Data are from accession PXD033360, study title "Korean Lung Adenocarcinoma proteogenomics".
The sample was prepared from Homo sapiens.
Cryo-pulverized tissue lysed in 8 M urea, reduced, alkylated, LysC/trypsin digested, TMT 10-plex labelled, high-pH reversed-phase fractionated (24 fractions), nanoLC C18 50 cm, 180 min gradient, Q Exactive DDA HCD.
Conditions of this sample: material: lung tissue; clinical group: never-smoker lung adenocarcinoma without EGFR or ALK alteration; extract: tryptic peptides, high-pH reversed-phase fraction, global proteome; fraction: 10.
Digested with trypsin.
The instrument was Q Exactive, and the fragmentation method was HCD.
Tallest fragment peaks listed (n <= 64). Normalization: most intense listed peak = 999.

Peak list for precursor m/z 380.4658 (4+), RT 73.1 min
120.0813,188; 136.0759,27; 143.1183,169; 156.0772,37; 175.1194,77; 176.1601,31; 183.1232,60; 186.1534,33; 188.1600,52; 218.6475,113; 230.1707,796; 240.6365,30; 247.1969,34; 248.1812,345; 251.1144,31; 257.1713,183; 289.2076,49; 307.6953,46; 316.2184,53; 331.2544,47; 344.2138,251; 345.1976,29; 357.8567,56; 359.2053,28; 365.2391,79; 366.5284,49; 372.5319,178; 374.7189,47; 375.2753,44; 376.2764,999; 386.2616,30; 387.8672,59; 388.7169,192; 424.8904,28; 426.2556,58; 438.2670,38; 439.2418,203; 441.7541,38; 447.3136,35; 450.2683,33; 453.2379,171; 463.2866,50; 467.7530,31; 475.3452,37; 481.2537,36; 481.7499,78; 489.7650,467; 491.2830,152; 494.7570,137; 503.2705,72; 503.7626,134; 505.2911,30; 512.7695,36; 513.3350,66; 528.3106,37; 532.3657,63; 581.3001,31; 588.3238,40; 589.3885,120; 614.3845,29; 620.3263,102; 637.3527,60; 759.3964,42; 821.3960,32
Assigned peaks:
imm F	120.0813
intact tag	230.1707
y2^2	257.1713
y3^2	307.6953
a1	316.2184
b1	344.2138
y1	376.2764
b4^2	388.7169
y5-NH3^2	441.7541
y5^2	450.2683
b5^2	453.2379
a2	463.2866
b2	491.2830
b6-H2O^2	494.7570
b6^2	503.7626
y2	513.3350
y7^2	588.3238
y3	614.3845
b3	620.3263
b4-NH3	759.3964
Leading candidate: [TMT6plex]-NFERETHK[TMT6plex] (secure, 99%)
Modified residues: a TMT 6/10/11-plex tag on the N-terminus and a TMT 6/10/11-plex tag on K8; Molecular formula: C61[13C]8H109N17[15N]2O19; Monoisotopic mass: 1517.8356 Da; Precursor mass error: -1.0 ppm; Explained intensity: 53%; Taxon: Homo sapiens; Neutral mass: 1517.834 Da; Order not fixed by the main ion series: none